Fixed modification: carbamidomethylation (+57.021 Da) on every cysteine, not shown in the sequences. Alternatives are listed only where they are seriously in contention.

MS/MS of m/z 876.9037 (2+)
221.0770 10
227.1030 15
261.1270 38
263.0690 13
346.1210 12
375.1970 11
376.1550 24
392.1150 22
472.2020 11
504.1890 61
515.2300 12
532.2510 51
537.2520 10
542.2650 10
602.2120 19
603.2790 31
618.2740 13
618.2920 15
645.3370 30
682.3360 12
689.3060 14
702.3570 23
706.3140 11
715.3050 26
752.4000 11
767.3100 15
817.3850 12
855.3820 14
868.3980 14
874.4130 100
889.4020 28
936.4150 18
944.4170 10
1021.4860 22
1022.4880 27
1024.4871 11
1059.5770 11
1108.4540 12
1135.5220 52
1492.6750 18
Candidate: IM[Oxidation]DEINFGN[Deamidated]GLPEMR, probability 0.99
Modifications: oxidation on M2 and deamidation on N9
Chemical formula: C74H117N19O26S2
Monoisotopic mass: 1751.7859 Da
Mass error: +4.0 ppm
Explained intensity: 64%
Bond coverage: 9 of 14
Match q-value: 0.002
Fragment ions: 532.2510 (y4), 645.3370 (y5), 702.3570 (y6), 817.3850 (y7), 874.4130 (y8), 1021.4860 (y9), 1135.5220 (y10), 1492.6750 (y13), 261.1270 (b2), 376.1550 (b3), 618.2740 (b5), 936.4150 (b8), 1108.4540 (b10), 515.2300 (y4-NH3), 715.3050 (b6-NH3), 868.3980 (precursor-NH3²⁺), 227.1030 (internal PE), 263.0690 (internal M[Oxidation]D), 392.1150 (internal M[Oxidation]DE), 472.2020 (internal DEIN), 1022.4880 (y9+i)

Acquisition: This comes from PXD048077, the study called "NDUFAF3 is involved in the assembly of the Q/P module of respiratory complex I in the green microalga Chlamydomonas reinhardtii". The specimen is from Chlamydomonas reinhardtii. Sample details: material: purified mitochondria; extract: immunoprecipitation eluate. The protein sample was treated with trypsin for digestion. The instrument was Q Exactive.